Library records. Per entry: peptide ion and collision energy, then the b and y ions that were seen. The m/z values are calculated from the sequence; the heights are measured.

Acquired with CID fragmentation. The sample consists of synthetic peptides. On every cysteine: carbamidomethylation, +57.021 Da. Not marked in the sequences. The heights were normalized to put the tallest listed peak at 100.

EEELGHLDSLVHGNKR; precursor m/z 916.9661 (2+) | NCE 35
388.135 ... 9 "b3"
474.278 ... 55 "y4"
611.337 ... 82 "y5"
638.349 ... 36 "y11²⁺"
666.860 ... 18 "y12²⁺"
695.299 ... 36 "b6"
710.406 ... 36 "y6"
723.402 ... 64 "y13²⁺"
765.863 ... 18 "b14²⁺"
787.924 ... 9 "y14²⁺"
808.384 ... 36 "b7"
823.490 ... 18 "y7"
852.445 ... 9 "y15²⁺"
910.522 ... 100 "y8"
923.411 ... 18 "b8"
1025.549 ... 64 "y9"
1123.527 ... 9 "b10"
1138.633 ... 36 "y10"
1222.595 ... 18 "b11"
1359.654 ... 9 "b12"

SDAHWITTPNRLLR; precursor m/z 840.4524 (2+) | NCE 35
411.162 ... 2 "b4"
597.242 ... 4 "b5"
635.375 ... 2 "y10²⁺"
703.904 ... 2 "y11²⁺"
710.326 ... 4 "b6"
739.423 ... 100 "y12²⁺"
768.484 ... 2 "y6"
796.936 ... 1 "y13²⁺"
811.373 ... 2 "b7"
970.579 ... 2 "y8"
1083.663 ... 1 "y9"
1505.786 ... 4 "b13"

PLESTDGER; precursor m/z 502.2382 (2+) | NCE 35
175.119 ... 3 "y1"
211.144 ... 31 "b2"
332.648 ... 1 "y6²⁺"
340.187 ... 18 "b3"
361.183 ... 21 "y3"
397.170 ... 3 "y7²⁺"
427.219 ... 6 "b4"
453.712 ... 6 "y8²⁺"
476.210 ... 13 "y4"
528.266 ... 3 "b5"
577.258 ... 8 "y5"
643.293 ... 11 "b6"
664.290 ... 43 "y6"
793.332 ... 100 "y7"
829.357 ... 3 "b8"
906.416 ... 11 "y8"